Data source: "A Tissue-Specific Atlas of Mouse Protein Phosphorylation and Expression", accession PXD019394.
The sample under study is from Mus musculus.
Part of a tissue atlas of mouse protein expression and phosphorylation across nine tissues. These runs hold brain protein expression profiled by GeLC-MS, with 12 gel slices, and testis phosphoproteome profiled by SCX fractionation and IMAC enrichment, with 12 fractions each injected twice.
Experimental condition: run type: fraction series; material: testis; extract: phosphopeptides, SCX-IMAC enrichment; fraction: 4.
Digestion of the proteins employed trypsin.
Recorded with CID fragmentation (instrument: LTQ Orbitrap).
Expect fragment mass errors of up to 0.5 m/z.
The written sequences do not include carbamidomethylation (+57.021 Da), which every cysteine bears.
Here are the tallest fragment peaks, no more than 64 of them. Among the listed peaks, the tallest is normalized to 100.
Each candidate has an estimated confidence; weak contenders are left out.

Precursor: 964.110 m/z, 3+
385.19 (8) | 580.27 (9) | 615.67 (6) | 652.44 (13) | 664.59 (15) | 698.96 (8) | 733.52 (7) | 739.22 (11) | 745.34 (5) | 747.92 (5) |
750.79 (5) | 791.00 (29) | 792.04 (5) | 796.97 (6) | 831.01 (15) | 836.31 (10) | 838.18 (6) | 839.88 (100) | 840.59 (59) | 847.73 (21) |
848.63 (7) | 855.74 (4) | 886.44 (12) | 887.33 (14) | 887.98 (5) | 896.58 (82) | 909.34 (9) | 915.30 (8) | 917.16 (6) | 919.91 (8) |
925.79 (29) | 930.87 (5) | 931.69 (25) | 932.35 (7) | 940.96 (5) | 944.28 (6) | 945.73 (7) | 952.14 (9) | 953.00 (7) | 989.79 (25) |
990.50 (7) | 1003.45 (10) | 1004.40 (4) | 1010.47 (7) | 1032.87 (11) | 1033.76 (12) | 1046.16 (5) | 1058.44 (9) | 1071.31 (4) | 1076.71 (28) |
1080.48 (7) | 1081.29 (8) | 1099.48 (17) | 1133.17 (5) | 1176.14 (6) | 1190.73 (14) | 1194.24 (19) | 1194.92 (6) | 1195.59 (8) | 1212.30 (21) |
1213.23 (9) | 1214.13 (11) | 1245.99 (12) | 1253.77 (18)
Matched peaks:
385.19 y3
652.44 y6
836.31 y8
1003.45 y9
580.27 y10 2+
664.59 y12 2+
747.92 y13 2+
839.88 y15 2+
896.58 y16 2+
989.79 y17 2+
1032.87 y18 2+
1133.17 y20 2+
1190.73 y21 2+
1099.48 b9
1212.30 b10
944.28 b16 2+
1253.77 b22 2+
847.73 y16-H3PO4 2+
1081.29 b9-H2O
733.52 b13-H3PO4 2+
698.96 b12 2+ or y13-H3PO4 2+
739.22 b6 or y7
831.01 b14 2+ or y15-H2O 2+
1076.71 y19 2+ or b18 2+
931.69 parent-H3PO4 3+
1004.40 y9 isotope
1213.23 b10 isotope
Best match: FSFEDLSSWLPSS[+79.9663]PARS[+79.9663]PSPAVPLR
Conf.: tentative, 55%
Other possibilities: FSFEDLSSWLPSS[+79.9663]PARSPS[+79.9663]PAVPLR [speculative, 35%]
Protein: Nuclear factor related to kappa B binding protein (Nfrkb, A0A1L1SSC9) | Taxon: Mus musculus | Measured neutral mass: 2889.308 Da